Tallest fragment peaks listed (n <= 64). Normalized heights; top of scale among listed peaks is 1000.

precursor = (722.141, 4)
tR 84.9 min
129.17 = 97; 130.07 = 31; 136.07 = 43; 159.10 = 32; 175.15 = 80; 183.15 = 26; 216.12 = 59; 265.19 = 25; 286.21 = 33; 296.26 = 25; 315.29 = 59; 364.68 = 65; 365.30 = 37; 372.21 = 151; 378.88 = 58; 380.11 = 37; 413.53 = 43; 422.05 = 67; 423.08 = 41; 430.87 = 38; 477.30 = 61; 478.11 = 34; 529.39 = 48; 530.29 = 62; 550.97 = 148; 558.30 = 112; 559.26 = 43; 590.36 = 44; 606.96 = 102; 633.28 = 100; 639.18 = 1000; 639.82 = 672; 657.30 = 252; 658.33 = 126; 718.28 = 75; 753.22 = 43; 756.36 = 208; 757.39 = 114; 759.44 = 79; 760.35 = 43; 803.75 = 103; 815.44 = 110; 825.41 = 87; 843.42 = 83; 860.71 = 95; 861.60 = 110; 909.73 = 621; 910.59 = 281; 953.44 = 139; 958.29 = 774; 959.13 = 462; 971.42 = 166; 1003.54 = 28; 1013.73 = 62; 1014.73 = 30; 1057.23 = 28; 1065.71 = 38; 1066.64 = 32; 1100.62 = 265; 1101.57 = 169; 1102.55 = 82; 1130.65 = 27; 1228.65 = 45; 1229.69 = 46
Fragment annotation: 175.15 -> y1 +R | 529.39 -> y4 +LLK | 265.19 -> y4(2+) | 759.44 -> y6 +TE | 1003.54 -> y8 +LM | 1100.62 -> y9 +P | 550.97 -> y9(2+) | 1228.65 -> y10 +K | 753.22 -> y12(2+) +YL | 803.75 -> y13(2+) +T | 909.73 -> y15(2+) +PD | 606.96 -> y15(3+) | 958.29 -> y16(2+) +P | 639.18 -> y16(3+) | 1065.71 -> y18(2+) +SQ | 372.21 -> b3 +YAH | 558.30 -> b4 +W | 657.30 -> b5 +V | 756.36 -> b6 +V | 843.42 -> b7 +S | 971.42 -> b8 +Q | 286.21 -> y2-NH3 | 825.41 -> b7-H2O | 953.44 -> b8-H2O | 815.44 -> a7 | 159.10 -> W immonium | 559.26 -> b4 iso1 | 757.39 -> b6 iso1 | 760.35 -> y6 iso1 | 1101.57 -> y9 iso1
Suggested sequence: YAHWVVSQPPDTYLKPLMTELLKR
Confidence in the match: almost certain
Modified residues: none
Molecular formula: C135H209N33O35S
Monoisotopic mass: 2884.5310 Da
Intensity explained: 62%
Protein: Transportin-1 (TNPO1, Q92973)
Position in protein: 473-496
Precursor neutral mass: 2884.535 Da

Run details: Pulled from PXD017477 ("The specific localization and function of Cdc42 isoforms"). This one is from Homo sapiens. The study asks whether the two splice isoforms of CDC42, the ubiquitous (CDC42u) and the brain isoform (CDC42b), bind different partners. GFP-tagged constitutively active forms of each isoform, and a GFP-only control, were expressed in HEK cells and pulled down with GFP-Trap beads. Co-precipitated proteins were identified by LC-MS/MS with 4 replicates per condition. Sample details: strain: HEK; material: cell lysate; extract: GFP-Trap immunoprecipitation, on-bead trypsin/LysC digest; time: 2 days after transfection. The proteins were cleaved with trypsin. Fragmentation: HCD; instrument: Orbitrap Fusion. Low-resolution MS/MS; allow 0.5 m/z on fragment masses.